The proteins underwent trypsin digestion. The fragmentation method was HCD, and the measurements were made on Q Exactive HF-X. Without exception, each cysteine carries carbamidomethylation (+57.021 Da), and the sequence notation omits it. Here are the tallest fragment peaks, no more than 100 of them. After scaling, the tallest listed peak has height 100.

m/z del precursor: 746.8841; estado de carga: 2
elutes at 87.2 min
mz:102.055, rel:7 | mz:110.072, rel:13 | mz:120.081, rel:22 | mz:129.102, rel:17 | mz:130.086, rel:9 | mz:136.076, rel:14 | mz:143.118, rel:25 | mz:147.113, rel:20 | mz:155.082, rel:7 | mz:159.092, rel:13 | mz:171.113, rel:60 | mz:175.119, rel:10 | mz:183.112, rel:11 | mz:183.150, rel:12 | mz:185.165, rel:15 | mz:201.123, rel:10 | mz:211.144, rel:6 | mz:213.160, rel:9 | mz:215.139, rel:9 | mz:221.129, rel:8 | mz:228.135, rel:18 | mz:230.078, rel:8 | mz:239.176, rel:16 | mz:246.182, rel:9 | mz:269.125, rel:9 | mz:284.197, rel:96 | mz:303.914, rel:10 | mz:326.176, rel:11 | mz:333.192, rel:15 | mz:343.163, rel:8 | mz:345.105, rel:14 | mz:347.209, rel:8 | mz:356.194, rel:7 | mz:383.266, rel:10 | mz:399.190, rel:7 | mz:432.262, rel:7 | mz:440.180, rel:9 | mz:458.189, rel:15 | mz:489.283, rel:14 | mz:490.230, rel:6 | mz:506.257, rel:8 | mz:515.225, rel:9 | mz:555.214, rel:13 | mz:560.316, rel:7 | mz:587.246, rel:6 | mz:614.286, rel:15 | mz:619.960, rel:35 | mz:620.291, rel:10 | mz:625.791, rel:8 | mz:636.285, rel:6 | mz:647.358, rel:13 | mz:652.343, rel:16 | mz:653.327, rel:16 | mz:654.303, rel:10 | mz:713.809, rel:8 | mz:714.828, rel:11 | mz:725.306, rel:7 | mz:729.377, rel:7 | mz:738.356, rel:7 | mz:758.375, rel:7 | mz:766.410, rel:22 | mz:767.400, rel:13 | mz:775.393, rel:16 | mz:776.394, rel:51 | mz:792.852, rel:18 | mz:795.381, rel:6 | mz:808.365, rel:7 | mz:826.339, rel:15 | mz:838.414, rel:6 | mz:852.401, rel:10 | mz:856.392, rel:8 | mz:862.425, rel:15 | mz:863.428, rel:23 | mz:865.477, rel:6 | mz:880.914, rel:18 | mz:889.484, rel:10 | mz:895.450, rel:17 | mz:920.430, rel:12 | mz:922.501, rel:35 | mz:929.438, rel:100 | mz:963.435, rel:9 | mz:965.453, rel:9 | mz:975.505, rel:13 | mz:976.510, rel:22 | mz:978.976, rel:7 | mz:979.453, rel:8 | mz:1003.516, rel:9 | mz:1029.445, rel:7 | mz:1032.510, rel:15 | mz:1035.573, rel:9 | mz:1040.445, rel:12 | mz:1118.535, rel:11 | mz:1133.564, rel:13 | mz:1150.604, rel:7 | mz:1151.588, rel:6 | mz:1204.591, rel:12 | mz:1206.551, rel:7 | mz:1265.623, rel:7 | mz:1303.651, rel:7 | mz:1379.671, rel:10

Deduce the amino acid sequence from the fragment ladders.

The precursor appears at m/z 746.8841 with charge 2+; its neutral mass is 1491.754 Da.

Start at 19.018 (water plus a proton) and follow the y series from the C-terminus:
y1 147.113: +128.095 = K
y ion 506.257: +359.144 = a stretch of undetermined residues
y ion 653.327: +147.070 = F
y ion 766.410: +113.083 = L/I
y ion 865.477: +99.067 = V
y ion 922.501: +57.024 = G
y ion 1150.604: +228.103 = a gap that may be D + L/I, or E + V, or M + P, or N + N (this step gives no order)
y ion 1379.671: +229.067 = a gap that may be D + N (this step gives no order)
Taking the last y ion from MH+ leaves 113.09 = L/I

Take a proton (1.007) as the start and read the b series from the N-terminus:
b2 228.135: +227.128 = a gap that may be A + R, or L/I + N, or Q + V (this step gives no order)
b3 343.163: +115.028 = a gap consistent with D
b4 458.189: +115.026 = D

The complement of y 1379.671 lies 114.04 from b 228.135: N
The complement of y 922.501 lies 113.08 from b 458.189: L/I

These steps get as far as LN[115.028 Da]DLGVLF[359.144 Da]K, leaving the gaps open. Leu and Ile weigh the same, so both are written L.

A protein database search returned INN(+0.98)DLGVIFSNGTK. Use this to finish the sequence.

115.028 Da is N(+0.98), whose residues add up to 115.027.
359.144 Da is SNGT, whose residues add up to 359.144.
Its calculated mass is 1491.757 Da, and the precursor gives 1491.754.

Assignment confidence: 98%
Interpreted peaks: 147.113 = y1, 506.257 = y5, 653.327 = y6, 766.410 = y7, 865.477 = y8, 922.501 = y9, 1150.604 = y11, 1379.671 = y13, 228.135 = b2, 343.163 = b3, 458.189 = b4, 129.102 = y1-H2O, 130.086 = y1-NH3, 440.180 = b4-H2O, 120.081 = imm. F